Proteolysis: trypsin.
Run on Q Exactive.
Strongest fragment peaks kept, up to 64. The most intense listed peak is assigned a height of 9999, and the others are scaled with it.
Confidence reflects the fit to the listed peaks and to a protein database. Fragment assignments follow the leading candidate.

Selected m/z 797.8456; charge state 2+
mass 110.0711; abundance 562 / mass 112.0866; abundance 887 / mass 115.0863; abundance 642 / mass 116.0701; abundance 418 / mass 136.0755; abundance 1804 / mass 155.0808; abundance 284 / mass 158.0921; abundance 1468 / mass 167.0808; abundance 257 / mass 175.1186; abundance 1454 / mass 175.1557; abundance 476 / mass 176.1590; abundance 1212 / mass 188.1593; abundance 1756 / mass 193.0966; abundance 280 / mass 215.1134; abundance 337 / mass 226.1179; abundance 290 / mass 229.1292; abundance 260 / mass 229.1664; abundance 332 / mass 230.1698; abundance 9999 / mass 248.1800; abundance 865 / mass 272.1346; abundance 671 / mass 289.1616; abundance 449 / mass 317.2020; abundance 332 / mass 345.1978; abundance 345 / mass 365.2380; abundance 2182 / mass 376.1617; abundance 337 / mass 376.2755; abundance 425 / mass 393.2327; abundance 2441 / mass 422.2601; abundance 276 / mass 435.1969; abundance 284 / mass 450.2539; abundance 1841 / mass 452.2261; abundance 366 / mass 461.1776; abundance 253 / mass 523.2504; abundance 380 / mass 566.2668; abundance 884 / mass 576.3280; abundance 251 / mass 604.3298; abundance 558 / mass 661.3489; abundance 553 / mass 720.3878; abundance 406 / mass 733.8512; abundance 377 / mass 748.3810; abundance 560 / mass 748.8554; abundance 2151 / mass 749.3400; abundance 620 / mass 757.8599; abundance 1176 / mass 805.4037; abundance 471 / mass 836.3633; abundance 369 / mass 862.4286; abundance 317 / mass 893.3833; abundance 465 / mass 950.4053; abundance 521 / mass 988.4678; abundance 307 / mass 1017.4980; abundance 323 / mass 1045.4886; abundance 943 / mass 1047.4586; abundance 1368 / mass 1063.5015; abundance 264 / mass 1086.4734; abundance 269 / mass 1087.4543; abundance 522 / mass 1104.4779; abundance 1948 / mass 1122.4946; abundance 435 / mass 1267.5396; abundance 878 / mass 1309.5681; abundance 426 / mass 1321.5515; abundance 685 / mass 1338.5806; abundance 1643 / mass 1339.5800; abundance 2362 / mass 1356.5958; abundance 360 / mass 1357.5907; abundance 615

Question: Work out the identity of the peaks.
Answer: 112.09 immonium R-NH3, 136.08 immonium Y, 155.08 int GP, 158.09 y1-NH3, 175.12 y1, 215.11 y2-NH3, 230.17 intact tag, 272.13 y3-NH3, 289.16 y3, 365.24 a1, 393.23 b1, 422.26 a2, 435.20 y4-NH3, 450.25 b2, 452.23 y4, 566.27 y6, 604.33 b4, 661.35 b5, 720.39 a6, 748.38 b6, 748.86 precursor-H3PO4^2, 805.40 b7, 836.36 y10-H3PO4, 862.43 b8, 893.38 y11-H3PO4, 950.41 y12-H3PO4, 988.47 b10-H3PO4, 1045.49 b11-H3PO4, 1047.46 y13-H3PO4, 1104.48 y14-H3PO4

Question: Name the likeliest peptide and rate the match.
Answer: (tmt)-YGPGGSGGS(ph)GGYGGR 0.99

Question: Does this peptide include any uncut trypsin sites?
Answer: None were missed.